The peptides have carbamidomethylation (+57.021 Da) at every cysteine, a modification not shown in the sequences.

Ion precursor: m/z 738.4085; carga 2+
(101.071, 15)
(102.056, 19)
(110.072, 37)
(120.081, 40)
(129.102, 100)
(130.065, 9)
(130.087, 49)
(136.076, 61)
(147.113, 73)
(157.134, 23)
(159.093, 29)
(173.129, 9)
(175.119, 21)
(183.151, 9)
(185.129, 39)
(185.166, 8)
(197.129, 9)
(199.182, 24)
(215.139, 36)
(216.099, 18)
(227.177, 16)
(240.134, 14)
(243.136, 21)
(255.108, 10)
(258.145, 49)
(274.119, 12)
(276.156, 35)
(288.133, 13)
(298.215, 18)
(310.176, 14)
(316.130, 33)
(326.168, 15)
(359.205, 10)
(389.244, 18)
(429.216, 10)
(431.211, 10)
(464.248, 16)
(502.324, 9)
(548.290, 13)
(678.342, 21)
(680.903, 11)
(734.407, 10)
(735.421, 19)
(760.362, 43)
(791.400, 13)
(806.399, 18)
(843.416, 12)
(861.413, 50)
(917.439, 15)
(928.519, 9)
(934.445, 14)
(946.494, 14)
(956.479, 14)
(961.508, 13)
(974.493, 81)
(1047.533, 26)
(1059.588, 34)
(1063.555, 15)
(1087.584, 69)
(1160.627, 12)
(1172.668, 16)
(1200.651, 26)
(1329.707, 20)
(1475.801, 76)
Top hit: DRYLPDTLLLEK, probability 0.99
Mods: none
Formula: C67H110N16O21
Theoretical neutral mass: 1474.8031 Da
Share of listed intensity explained: 58%
Bond coverage: 8 of 11
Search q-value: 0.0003
Protein: Catechol O-methyltransferase (Comt, P22734)
Organism: Rattus norvegicus
Residues whose order the peaks leave open: R2-L4, P5-D6
What each peak is: {"Imm-E": 102.056, "y1-18": 129.102, "y1-17": 130.087, "Imm-Y": 136.076, "y1": 147.113, "int TL-18": 197.129, "int LL-28": 199.182, "int TL": 215.139, "int LL": 227.177, "int LE": 243.136, "b2-17": 255.108, "y2-18": 258.145, "y2": 276.156, "y3": 389.244, "b7^2": 431.211, "y4": 502.324, "b4": 548.290, "y11^2": 680.903, "b6": 760.362, "b7-18": 843.416, "b7": 861.413, "y8": 928.519, "b8-18": 956.479, "b8": 974.493, "a9": 1059.588, "b9": 1087.584, "a10": 1172.668, "b10": 1200.651, "b11": 1329.707}

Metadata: The analysed material came from Rattus norvegicus. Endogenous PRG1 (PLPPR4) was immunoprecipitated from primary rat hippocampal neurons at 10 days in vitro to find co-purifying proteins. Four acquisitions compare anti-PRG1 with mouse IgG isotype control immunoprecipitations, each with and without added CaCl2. Sample conditions: material: primary hippocampal neurons, immunoprecipitate; time: 10 days in vitro. Proteins were subjected to digestion with trypsin. The instrument used was Q Exactive HF-X. The peak lists were processed by MaxQuant, which moves fragments of known charge to their 1+ m/z.